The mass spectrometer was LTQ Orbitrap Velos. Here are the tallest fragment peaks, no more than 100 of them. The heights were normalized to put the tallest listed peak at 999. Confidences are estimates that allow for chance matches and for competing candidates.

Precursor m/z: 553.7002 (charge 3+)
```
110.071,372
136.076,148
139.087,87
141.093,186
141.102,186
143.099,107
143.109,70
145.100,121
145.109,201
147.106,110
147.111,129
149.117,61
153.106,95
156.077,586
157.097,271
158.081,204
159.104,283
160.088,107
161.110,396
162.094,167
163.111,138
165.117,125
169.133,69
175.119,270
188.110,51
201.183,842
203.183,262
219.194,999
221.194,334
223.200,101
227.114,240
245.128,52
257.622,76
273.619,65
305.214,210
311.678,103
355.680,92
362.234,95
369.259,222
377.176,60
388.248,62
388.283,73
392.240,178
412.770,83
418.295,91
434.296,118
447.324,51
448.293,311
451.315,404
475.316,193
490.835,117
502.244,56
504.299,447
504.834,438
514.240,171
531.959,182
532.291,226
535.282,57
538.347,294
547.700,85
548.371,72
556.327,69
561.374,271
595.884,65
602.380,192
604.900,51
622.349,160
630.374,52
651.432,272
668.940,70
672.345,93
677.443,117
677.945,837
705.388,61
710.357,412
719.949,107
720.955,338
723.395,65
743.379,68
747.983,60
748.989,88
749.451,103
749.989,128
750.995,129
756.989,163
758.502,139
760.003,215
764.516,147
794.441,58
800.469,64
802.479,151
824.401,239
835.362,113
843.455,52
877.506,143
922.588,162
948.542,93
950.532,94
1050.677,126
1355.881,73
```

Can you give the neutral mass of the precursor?
Using (m/z − 1.00728) × 3, the mass is 1658.079 Da.

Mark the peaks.
y(1) +K[iTRAQ8plex] (451.315), y(2) +S (538.347), y(3) +L (651.432), y(4) +L (764.516), y(6) +SA (922.588), b(1)(2+) +[iTRAQ8plex]-K[iTRAQ8plex] (369.259), b(2)(2+) +S (412.770), b(3)(2+) +A (448.293), b(4)(2+) +L (504.834), b(5)(2+) +L (561.374), b(6)(2+) +S (604.900), y(1)-NH3 (434.296), b(6)-H2O(2+) (595.884), prec-H2O(3+) (547.700), tag ion (305.214)

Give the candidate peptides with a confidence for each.
[iTRAQ8plex]-K[iTRAQ8plex]SALLSK[iTRAQ8plex] (very strong, 99%)

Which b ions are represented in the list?
b1, b2, b3, b4, b5 and b6.

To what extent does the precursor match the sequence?
Using the theoretical m/z of 553.7026, one obtains an error of -4.3 ppm.